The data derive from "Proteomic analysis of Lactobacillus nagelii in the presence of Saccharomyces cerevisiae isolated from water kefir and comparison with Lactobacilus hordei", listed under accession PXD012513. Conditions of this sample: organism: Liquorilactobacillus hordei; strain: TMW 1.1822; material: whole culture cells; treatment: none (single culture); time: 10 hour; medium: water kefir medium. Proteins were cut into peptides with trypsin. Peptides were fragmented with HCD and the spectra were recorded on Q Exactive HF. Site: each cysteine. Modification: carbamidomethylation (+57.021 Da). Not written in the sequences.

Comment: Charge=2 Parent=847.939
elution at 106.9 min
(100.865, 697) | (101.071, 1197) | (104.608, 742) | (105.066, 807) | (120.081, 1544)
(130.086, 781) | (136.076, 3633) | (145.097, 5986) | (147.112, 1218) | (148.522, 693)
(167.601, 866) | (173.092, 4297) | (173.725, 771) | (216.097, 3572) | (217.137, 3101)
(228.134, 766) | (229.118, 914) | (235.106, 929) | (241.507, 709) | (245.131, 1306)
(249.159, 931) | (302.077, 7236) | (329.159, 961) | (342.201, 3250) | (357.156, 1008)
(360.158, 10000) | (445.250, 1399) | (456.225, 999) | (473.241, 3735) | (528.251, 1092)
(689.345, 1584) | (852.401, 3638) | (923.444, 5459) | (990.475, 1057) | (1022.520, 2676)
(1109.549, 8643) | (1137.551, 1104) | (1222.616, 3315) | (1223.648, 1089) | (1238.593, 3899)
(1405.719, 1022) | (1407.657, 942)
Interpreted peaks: y1+ +K 147.112, y6+ 689.345, y7+ +Y 852.401, y8+ +A 923.444, y9+ +V 1022.520, y10+ +S 1109.549, y11+ +L 1222.616, b2+ +ML 245.131, b3+ +D 360.158, b4+ +L 473.241, y1-NH3+ 130.086, a2+ 217.137, a4+ 445.250, QV internal 228.134, LD internal 229.118, AY internal 235.106, LDL internal 342.201, imm(Q) 101.071, imm(Y) 136.076
Candidate: MLDLLSVAYADEQVK
Match probability: 0.99
Competing matches: none
Modified residues: none; Elemental formula: C75H123N17O25S; Backbone bonds with an ion: 9 of 14; Protein match: Bacteriocin immunity protein (BSQ49_01965, A0A3Q8C8P7); Residues the ladder does not order: M1-L2, A10-V14